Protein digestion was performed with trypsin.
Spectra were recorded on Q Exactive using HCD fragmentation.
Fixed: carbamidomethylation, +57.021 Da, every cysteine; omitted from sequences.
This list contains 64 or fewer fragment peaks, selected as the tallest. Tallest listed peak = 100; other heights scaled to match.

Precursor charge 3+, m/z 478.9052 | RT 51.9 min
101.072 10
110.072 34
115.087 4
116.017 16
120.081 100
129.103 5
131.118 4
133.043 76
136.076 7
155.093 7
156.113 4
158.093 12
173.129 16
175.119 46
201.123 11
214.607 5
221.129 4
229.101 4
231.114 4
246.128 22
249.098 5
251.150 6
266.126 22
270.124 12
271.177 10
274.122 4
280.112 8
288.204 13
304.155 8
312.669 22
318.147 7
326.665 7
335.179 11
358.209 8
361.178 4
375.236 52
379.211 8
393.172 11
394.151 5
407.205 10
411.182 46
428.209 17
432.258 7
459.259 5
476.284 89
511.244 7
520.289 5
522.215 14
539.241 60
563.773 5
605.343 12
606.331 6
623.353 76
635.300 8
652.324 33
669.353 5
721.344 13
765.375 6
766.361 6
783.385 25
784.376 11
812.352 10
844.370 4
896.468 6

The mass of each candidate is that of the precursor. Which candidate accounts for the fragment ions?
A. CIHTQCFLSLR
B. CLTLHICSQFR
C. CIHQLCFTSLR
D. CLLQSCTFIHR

It's C: CIHQLCFTSLR. How many b and y ions does each candidate match? 5 for A, 2 for B, 14 for C and 2 for D.

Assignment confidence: 99%
Peak annotations: 101.07 imm Q, 110.07 imm H, 120.08 imm F, 133.04 a1, 158.09 y1-NH3, 173.13 int SL-CO, 175.12 y1, 201.12 int SL, 246.13 a2, 251.15 int IH, 266.13 int HQ, 270.12 b4++, 271.18 y2-NH3, 274.12 b2, 288.20 y2, 326.67 b5++, 358.21 y3-NH3, 375.24 y3, 379.21 int IHQ, 393.17 b3-H2O, 411.18 b3, 459.26 y4-NH3, 476.28 y4, 511.24 a4, 522.22 b4-NH3, 539.24 b4, 605.34 y5-H2O, 606.33 y5-NH3, 623.35 y5, 635.30 b5-NH3, 652.32 b5, 765.38 y6-H2O, 766.36 y6-NH3, 783.39 y6, 812.35 b6, 896.47 y7